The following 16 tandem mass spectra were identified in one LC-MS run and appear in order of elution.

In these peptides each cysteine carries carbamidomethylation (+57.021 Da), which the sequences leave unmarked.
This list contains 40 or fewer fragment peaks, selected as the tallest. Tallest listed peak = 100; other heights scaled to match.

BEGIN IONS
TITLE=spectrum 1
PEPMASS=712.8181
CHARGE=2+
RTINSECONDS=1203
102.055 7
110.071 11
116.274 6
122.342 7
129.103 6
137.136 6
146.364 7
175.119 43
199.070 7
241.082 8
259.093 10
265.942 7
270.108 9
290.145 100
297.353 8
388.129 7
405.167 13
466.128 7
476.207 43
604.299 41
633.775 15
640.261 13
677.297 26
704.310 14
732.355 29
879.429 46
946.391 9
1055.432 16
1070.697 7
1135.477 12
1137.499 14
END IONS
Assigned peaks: 102.055 imm. E, 175.119 y1, 241.082 internal EE-18, 259.093 internal EE, 270.108 b3-18, 290.145 y2, 388.129 internal EEE, 405.167 y3, 476.207 y4, 604.299 y5, 633.775 y10^2, 677.297 y11^2, 704.310 p-17^2, 732.355 y6, 879.429 y7, 1135.477 b10, 1137.499 y9
Rank 1: ASEEEFQKADDR (confidence 99%)
PTMs: none | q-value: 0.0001 | Protein: RNA recognition motif-containing protein (TGGT1_236540, S7URE6) | Observed mass: 1423.622 Da | Order not fixed by the main ion series: none

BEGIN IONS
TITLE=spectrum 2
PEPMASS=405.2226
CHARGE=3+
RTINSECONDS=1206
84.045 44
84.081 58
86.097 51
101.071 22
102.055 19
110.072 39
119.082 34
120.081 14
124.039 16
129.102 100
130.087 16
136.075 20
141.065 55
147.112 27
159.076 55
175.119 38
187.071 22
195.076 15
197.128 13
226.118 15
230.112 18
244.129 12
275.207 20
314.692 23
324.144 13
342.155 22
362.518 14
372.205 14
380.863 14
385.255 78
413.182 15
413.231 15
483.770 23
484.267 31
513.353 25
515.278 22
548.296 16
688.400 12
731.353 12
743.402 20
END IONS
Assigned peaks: 84.045 imm. Q-17, 84.081 imm. K-17, 86.097 imm. L/I, 101.071 imm. Q, 175.119 y1, 230.112 b2, 314.692 y5^2, 372.205 y6^2, 385.255 y3, 483.770 y8-18^2, 484.267 y8-17^2, 513.353 y4, 548.296 y9-17^2, 743.402 y6
Rank 1: TQQIDDKPIR (confidence 99%)
PTMs: none | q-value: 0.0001 | Protein: Uncharacterized protein (TGGT1_244460, S7VMY1) | Observed mass: 1212.646 Da | Order not fixed by the main ion series: T1-Q2, Q3-I4, P8-I9

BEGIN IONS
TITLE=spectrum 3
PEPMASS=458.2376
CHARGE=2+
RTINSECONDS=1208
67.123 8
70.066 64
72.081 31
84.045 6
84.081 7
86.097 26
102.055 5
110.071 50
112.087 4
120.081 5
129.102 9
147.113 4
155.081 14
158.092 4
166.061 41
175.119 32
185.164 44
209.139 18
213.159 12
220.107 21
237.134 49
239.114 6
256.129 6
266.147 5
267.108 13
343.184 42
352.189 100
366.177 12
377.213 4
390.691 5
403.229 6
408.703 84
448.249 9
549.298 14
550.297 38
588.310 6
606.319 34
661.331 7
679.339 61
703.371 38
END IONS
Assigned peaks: 72.081 imm. V, 84.045 imm. E-18, 102.055 imm. E, 110.071 imm. H, 112.087 imm. R-17, 120.081 imm. F, 158.092 y1-17, 175.119 y1, 209.139 a2, 237.134 b2, 239.114 internal HE-28, 267.108 internal HE, 366.177 b3, 403.229 y3, 408.703 y6^2, 550.297 y4, 661.331 y5-18, 679.339 y5
Rank 1: VHEFVER (confidence 99%)
PTMs: none | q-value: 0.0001 | Protein: Alveolin domain containing intermediate filament IMC1 (TGGT1_231640, A0A125YFV6) | Observed mass: 914.461 Da | Order not fixed by the main ion series: V5-E6

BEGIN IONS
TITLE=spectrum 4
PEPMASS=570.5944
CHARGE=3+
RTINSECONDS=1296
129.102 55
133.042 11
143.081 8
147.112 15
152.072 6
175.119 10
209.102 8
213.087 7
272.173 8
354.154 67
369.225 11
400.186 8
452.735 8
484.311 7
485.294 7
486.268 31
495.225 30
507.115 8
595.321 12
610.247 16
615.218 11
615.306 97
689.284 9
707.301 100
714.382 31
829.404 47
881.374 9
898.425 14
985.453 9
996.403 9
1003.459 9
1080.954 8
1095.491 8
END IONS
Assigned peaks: 129.102 y1-18, 133.042 imm. C(cam), 147.112 y1, 213.087 internal PD, 354.154 y6^2, 486.268 b4, 495.225 y4, 610.247 y5, 615.306 b5, 689.284 y6-18, 707.301 y6, 714.382 b6, 829.404 b7, 881.374 y8, 898.425 b8-18, 985.453 b9-18, 996.403 y9, 1003.459 b9
Rank 1: RLSEEVDSSPDSTCK (confidence 99%)
PTMs: only the fixed ones | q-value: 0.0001 | Protein: Uncharacterized protein (TGGT1_211030, A0A125YG58) | Observed mass: 1708.761 Da | Order not fixed by the main ion series: R1-E4, S12-C14

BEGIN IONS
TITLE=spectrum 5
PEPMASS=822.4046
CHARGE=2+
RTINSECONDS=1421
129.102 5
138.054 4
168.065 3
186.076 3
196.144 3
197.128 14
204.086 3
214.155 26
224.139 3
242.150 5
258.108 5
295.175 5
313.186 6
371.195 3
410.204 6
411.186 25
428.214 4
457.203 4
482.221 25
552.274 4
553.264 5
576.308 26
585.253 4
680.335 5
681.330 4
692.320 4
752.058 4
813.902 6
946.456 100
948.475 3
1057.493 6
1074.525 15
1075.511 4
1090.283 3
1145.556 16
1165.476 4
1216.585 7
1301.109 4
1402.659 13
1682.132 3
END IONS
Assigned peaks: 214.155 a2, 224.139 b2-18, 242.150 b2, 258.108 internal ADA, 295.175 b3-18, 313.186 b3, 371.195 internal IADA, 410.204 b4-18, 411.186 b4-17, 428.214 b4, 482.221 b5-17, 552.274 b6-18, 553.264 b6-17, 576.308 y6, 680.335 b7-18, 681.330 b7-17, 946.456 y10, 1057.493 y11-17, 1074.525 y11, 1145.556 y12, 1216.585 y13, 1402.659 y15
Rank 1: QIADAAQPASDGAATTR (confidence 90%)
PTMs: none | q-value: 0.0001 | Protein: C-5 cytosine-specific DNA methylase superfamily protein (TGGT1_243610, S7UEF7) | Observed mass: 1642.795 Da | Order not fixed by the main ion series: Q1-I2, P8-D11, G12-R17

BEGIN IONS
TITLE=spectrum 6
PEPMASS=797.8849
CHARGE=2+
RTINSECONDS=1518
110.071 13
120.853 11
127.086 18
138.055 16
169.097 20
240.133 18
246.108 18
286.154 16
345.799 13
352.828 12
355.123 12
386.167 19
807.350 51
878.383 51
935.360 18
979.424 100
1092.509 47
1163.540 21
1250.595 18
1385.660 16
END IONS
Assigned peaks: 169.097 b2-18, 240.133 b3-18, 246.108 internal SAS, 807.350 y8, 878.383 y9, 979.424 y10, 1092.509 y11, 1163.540 y12, 1250.595 y13
Rank 1: VSASSALTAGDEGSSQK (confidence 90%)
PTMs: none | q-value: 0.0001 | Protein: RRP12 HEAT domain-containing protein (TGGT1_202980, S7UUS6) | Observed mass: 1593.755 Da | Order not fixed by the main ion series: V1-S4, G10-K17

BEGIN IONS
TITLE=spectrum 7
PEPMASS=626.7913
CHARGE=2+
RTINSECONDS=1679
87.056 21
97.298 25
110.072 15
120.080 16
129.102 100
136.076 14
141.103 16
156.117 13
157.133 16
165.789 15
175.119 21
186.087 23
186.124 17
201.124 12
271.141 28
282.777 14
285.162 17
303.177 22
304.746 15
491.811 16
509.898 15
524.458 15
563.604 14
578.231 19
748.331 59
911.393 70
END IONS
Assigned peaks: 87.056 imm. N, 129.102 a2, 136.076 imm. Y, 175.119 y1, 186.087 internal NA, 271.141 b3, 303.177 y3, 578.231 y5, 748.331 y7, 911.393 y8
Rank 1: GVNAYAVCDAGR (confidence 99%)
PTMs: only the fixed ones | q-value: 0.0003 | Protein: peptidyl-tRNA hydrolase (TGGT1_211240, S7UKJ2) | Observed mass: 1251.568 Da | Order not fixed by the main ion series: G1-N3, A6-V7, C8-D9, A10-G11

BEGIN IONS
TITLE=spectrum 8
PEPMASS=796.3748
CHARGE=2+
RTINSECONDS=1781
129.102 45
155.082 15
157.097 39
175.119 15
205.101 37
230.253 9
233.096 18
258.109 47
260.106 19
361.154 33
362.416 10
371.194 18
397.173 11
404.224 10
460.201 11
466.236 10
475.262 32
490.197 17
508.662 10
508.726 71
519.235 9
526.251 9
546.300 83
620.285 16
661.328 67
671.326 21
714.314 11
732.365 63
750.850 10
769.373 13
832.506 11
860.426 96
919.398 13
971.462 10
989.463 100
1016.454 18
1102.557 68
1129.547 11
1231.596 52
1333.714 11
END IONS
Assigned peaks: 175.119 y1, 205.101 a2, 233.096 b2, 258.109 internal QE, 260.106 internal MQ, 361.154 b3, 371.194 internal QEL, 404.224 y3, 475.262 y4, 490.197 b4, 546.300 y5, 661.328 y6, 671.326 y12-18^2, 714.314 b6-18, 732.365 y7, 860.426 y8, 971.462 y9-18, 989.463 y9, 1102.557 y10, 1231.596 y11
Rank 1: TMQELEQADAAQTR (confidence 99%)
PTMs: none | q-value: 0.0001 | Protein: Selenide, water dikinase (TGGT1_280560, S7UU79) | Observed mass: 1590.735 Da | Order not fixed by the main ion series: T1-M2, Q12-T13
Further peaks fit a co-eluting peptide: SPPPSPPPTESAPGAPPSDTPSCR (3+, m/z 796.04): 519.235 y4, 620.285 y5, 919.398 y8, 1016.454 y9

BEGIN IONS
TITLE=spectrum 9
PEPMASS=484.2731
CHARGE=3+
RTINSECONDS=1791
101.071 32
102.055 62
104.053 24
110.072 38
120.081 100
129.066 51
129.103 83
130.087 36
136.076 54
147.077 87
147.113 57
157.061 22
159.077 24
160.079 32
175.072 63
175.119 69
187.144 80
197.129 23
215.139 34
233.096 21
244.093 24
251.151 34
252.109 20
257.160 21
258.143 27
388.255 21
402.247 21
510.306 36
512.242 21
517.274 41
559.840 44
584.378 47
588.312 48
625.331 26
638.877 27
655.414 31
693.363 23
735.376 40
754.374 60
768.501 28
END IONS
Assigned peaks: 101.071 imm. Q, 110.072 imm. H, 129.103 y1-18, 130.087 y1-17, 147.077 a2, 147.113 y1, 157.061 b2-18, 175.072 b2, 244.093 b3-18, 252.109 internal GGH, 257.160 y2-18, 258.143 y2-17, 388.255 y3, 510.306 y10^2, 559.840 y11^2, 584.378 y5, 638.877 y13^2, 655.414 y6, 768.501 y7
Rank 1: SSSAVGGHLAPVLQK (confidence 99%)
PTMs: none | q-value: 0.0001 | Protein: Hook C-terminal domain-containing protein (TGGT1_289100, S7UPM2) | Observed mass: 1449.797 Da | Order not fixed by the main ion series: S3-A4, G6-H8, P11-V12, L13-Q14

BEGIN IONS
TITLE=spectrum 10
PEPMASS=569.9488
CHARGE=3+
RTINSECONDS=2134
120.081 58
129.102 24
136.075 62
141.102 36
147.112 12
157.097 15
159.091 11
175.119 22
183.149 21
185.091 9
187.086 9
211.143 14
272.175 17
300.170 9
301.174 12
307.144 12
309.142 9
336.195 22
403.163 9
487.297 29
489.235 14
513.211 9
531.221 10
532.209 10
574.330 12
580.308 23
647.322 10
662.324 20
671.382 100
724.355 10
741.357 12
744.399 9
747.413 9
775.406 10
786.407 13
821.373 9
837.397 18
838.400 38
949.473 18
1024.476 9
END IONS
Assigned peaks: 120.081 imm. F, 136.075 imm. Y, 157.097 internal PS-28, 175.119 y1, 183.149 internal PL-28, 185.091 internal PS, 211.143 internal PL, 336.195 y6^2, 487.297 y4, 489.235 internal PLYD, 531.221 b5-18, 574.330 y5, 580.308 y10^2, 671.382 y6, 741.357 b7-18, 786.407 y7, 949.473 y8
Rank 1: QDGFTPLYDPSPSKR (confidence 99%)
PTMs: none | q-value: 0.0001 | Protein: Mitochondrial association factor 1 form a1 (MAF1a1, A0A193AUK9) | Observed mass: 1706.825 Da | Order not fixed by the main ion series: Q1-T5, P6-L7, P12-K14

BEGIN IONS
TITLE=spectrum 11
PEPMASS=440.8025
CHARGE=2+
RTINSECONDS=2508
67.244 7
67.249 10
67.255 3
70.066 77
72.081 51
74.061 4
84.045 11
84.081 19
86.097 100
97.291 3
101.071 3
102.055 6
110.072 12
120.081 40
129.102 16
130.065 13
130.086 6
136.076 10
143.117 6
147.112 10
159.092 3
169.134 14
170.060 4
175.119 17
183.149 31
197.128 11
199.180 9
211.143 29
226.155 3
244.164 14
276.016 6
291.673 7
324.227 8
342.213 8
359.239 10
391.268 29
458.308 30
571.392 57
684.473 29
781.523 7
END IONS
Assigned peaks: 70.066 imm. P, 72.081 imm. V, 86.097 imm. L/I, 169.134 a2, 175.119 y1, 183.149 internal PL-28, 197.128 b2, 211.143 internal PL, 324.227 internal PLL, 342.213 y3-17, 359.239 y3, 391.268 y7^2, 458.308 y4, 571.392 y5, 684.473 y6, 781.523 y7
Rank 1: VPLLVIAR (confidence 99%)
PTMs: none | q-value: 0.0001 | Protein: Prostaglandin E synthase 2 (TGGT1_304660, S7UUE1) | Observed mass: 879.590 Da | Order not fixed by the main ion series: I6-A7

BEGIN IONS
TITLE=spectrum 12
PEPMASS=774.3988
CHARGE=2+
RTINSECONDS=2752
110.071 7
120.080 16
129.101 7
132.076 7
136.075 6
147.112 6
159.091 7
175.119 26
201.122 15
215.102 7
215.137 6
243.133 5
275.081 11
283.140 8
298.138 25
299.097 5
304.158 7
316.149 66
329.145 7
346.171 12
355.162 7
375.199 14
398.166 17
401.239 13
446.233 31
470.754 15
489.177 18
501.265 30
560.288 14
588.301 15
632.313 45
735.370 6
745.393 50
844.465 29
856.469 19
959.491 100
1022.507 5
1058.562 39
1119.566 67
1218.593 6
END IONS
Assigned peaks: 120.080 imm. F, 129.101 y1-18, 147.112 y1, 201.122 b2, 298.138 b3-18, 316.149 b3, 355.162 internal PEQ, 501.265 y4, 560.288 y10^2, 588.301 y5, 735.370 y6, 1022.507 y9, 1119.566 y10
Rank 1: LSDLPSSLFSPEQK (confidence 99%)
PTMs: none | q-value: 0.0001 | Protein: CRAL/TRIO domain-containing protein (TGGT1_203390, S7UVU5) | Observed mass: 1546.783 Da | Order not fixed by the main ion series: L1-S2, S6-L8, P11-Q13
Further peaks fit a co-eluting peptide: VDNCVDVLWAAER (2+, m/z 773.87): 175.119 y1, 215.102 b2, 304.158 y2, 329.145 b3, 375.199 y3, 446.233 y4, 489.177 b4, 632.313 y5, 745.393 y6, 844.465 y7, 959.491 y8, 1058.562 y9, 1218.593 y10

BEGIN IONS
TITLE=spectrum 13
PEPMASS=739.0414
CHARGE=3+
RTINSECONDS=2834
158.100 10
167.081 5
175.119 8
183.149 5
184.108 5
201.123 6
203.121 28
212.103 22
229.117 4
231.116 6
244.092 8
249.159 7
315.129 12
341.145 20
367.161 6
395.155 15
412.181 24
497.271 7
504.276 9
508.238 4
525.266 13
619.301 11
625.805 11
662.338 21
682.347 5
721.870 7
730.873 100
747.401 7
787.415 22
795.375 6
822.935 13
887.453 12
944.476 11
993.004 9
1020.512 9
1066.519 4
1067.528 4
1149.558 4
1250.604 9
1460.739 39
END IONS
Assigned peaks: 175.119 y1, 184.108 internal PN-28, 201.123 internal TV, 203.121 a2, 212.103 internal PN, 229.117 internal VE, 231.116 b2, 244.092 internal NE, 315.129 internal NEA, 341.145 internal PNE, 412.181 internal PNEA, 504.276 y4, 525.266 internal PNEAL, 619.301 y5, 625.805 y10^2, 662.338 y17^3, 682.347 y11^2, 721.870 y12-18^2, 730.873 y12^2, 747.401 y6, 787.415 y13^2, 822.935 y14^2, 887.453 y15^2, 944.476 y16^2, 993.004 y17^2, 1020.512 y8, 1149.558 y9, 1250.604 y10, 1460.739 y12
Rank 1: MVPNEALPLTECLKDTVER (confidence 99%)
PTMs: only the fixed ones | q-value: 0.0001 | Protein: Phosphoglycerate mutase (TGGT1_297060, S7UKZ1) | Observed mass: 2214.102 Da | Order not fixed by the main ion series: M1-V2, C12-L13, T16-E18

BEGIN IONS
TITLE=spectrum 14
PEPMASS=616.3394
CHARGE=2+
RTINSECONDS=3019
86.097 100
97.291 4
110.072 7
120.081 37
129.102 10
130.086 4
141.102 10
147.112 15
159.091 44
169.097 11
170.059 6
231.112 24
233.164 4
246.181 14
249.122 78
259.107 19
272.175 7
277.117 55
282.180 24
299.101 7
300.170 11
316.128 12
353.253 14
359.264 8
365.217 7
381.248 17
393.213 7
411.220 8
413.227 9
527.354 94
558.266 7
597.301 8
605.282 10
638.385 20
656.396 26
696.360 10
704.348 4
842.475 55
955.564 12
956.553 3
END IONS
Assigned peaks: 86.097 imm. L/I, 120.081 imm. F, 129.102 y1-18, 130.086 y1-17, 141.102 internal PA-28, 147.112 y1, 159.091 imm. W, 169.097 internal PA, 246.181 y2, 249.122 a2, 259.107 b2-18, 272.175 internal IW-28, 277.117 b2, 282.180 internal PAL, 300.170 internal IW, 316.128 internal WE, 359.264 y3, 381.248 internal PALV, 411.220 internal EPAL, 413.227 y7-17^2, 527.354 y5, 558.266 b4-18, 638.385 y6-18, 656.396 y6, 842.475 y7, 955.564 y8
Rank 1: EFIWEPALVK (confidence 99%)
PTMs: none | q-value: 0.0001 | Protein: T-complex protein 1 subunit eta (TGGT1_297500, S7UKY6) | Observed mass: 1230.664 Da | Order not fixed by the main ion series: E1-F2, P6-A7

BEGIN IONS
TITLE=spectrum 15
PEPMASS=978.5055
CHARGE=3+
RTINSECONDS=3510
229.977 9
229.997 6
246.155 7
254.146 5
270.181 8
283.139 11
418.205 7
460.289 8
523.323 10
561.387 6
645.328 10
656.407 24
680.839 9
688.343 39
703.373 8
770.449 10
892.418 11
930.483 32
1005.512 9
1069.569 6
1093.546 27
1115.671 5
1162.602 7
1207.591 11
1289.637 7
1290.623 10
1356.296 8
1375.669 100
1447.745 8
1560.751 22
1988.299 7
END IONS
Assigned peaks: 246.155 y2, 270.181 b3, 283.139 internal NAP, 460.289 y4, 523.323 b6, 656.407 y6, 688.343 y12^2, 770.449 y7, 930.483 y8, 1093.546 y9, 1207.591 y10, 1375.669 y12, 1560.751 y14
Rank 1: VVAPGVYFAQELVNAPANYCNPVTLAR (confidence 90%)
PTMs: only the fixed ones | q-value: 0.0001 | Protein: Leucyl aminopeptidase LAP (TGGT1_290670, S7UP88) | Observed mass: 2932.495 Da | Order not fixed by the main ion series: V1-A3, P4-V6, Y7-V13, N14-A15, P16-A17, P22-V23, T24-L25, A26-R27

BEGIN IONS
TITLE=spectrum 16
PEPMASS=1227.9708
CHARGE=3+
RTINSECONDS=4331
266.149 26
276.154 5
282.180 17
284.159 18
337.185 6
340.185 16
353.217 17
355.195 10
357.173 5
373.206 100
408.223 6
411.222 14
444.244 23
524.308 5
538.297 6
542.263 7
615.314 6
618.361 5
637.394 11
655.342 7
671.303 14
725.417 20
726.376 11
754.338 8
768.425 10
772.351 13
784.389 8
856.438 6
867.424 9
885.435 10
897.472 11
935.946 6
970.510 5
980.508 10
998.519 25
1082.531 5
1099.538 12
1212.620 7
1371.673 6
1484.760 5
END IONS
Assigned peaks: 266.149 internal PSV-18, 276.154 y3, 282.180 internal PIA, 284.159 internal PSV, 340.185 internal PLE, 353.217 internal PIAA, 355.195 y4-18, 357.173 internal NEI, 373.206 y4, 411.222 internal PLEA, 444.244 y5, 542.263 internal PLEAM, 615.314 internal PEFLQ, 637.394 b6, 671.303 internal PLEAME, 725.417 y8, 768.425 b7, 897.472 b8, 980.508 b9-18, 998.519 b9, 1371.673 b12, 1484.760 b13
Rank 1: LLPLEAMETPEFLQLQNEISSSLSTGQPIAAPSVA (confidence 90%)
PTMs: none | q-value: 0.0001 | Protein: Rhoptry protein ROP5 (TGGT1_308090, A0A125YX85) | Observed mass: 3680.891 Da | Order not fixed by the main ion series: L1-A6, P10-F12, Q14-Q27, P28-A30, S33-A35

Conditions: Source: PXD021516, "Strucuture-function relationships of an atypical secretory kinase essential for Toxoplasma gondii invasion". The sample was sourced from Toxoplasma gondii GT1. Peptides were generated by digestion with trypsin. Measurements were performed with Q Exactive Plus as the instrument.